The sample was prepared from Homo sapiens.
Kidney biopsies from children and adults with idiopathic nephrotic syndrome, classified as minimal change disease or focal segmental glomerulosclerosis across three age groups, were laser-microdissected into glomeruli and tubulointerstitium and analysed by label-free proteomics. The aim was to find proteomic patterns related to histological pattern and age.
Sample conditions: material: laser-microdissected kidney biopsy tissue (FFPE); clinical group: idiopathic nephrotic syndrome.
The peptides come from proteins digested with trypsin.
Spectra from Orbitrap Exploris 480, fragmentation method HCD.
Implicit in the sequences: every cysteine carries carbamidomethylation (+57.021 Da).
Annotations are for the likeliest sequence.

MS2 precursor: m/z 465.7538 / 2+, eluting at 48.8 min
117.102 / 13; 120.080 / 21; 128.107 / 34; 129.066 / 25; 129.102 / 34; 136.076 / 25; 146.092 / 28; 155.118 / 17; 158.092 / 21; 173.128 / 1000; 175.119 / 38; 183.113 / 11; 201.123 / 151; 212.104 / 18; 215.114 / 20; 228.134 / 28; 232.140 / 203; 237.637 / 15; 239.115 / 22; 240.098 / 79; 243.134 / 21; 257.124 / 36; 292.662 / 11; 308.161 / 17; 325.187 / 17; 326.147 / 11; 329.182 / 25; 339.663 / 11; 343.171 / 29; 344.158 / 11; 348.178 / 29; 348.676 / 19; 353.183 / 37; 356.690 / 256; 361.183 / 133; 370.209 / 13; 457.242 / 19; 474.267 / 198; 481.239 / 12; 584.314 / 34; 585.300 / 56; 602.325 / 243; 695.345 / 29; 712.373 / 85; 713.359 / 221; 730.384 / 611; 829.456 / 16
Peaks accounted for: [(175.119, "y1"), (232.140, "y2"), (361.183, "y3"), (474.267, "y4"), (237.637, "y4++"), (602.325, "y5"), (730.384, "y6"), (829.456, "y7"), (201.123, "b2"), (329.182, "b3"), (457.242, "b4"), (158.092, "y1-NH3"), (215.114, "y2-NH3"), (343.171, "y3-H2O"), (344.158, "y3-NH3"), (584.314, "y5-H2O"), (585.300, "y5-NH3"), (292.662, "y5-H2O++"), (712.373, "y6-H2O"), (713.359, "y6-NH3"), (356.690, "y6-H2O++"), (183.113, "b2-H2O"), (173.128, "a2"), (228.134, "int(VQ)"), (243.134, "int(LE)"), (257.124, "int(QQ)"), (370.209, "int(QQL)")]
Peptide call: TVQQLEGR
Est. probability: 99%
Elemental formula: C38H67N13O14 | Calculated monoisotopic mass: 929.4930 Da | Precursor error: +0.0 ppm | Share of listed intensity explained: 88% | Specificity: one end was not made by the enzyme | Order not shown by the fragments: none